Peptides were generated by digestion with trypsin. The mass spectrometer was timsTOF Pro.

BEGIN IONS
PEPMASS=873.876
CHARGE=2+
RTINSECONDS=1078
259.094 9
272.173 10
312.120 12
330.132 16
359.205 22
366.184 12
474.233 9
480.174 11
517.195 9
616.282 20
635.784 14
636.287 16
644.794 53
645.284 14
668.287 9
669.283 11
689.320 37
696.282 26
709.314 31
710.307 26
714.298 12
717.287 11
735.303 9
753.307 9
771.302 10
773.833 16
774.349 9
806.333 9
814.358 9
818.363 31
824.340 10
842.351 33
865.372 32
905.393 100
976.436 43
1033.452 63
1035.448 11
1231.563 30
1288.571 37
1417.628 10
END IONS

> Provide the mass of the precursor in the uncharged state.
1745.737 Da, found by subtracting 1.00728 from the m/z and multiplying the difference by 2.

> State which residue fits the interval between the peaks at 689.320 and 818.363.
Measured gap 129.043 versus residue mass 129.043: a match to glutamate (E).

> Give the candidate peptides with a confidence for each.
EAEEGPTGASESQDSPR
ID confidence: 99%

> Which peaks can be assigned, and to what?
y2 at 272.173, y3 at 359.205, y4 at 474.233, y6 at 689.320, y7 at 818.363, y8 at 905.393, y9 at 976.436, y10 at 1033.452, y12 at 1231.563, y12^2 at 616.282, y13 at 1288.571, y13^2 at 644.794, y14 at 1417.628, y14^2 at 709.314, y15^2 at 773.833, b3 at 330.132, b7 at 714.298, b8 at 771.302, b9 at 842.351, y13-H2O^2 at 635.784, y13-NH3^2 at 636.287, b3-H2O at 312.120, b7-H2O at 696.282, b8-H2O at 753.307, b9-H2O at 824.340, a9 at 814.358, parent-NH3^2 at 865.372, int EE at 259.094

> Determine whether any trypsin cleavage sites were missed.
No, none.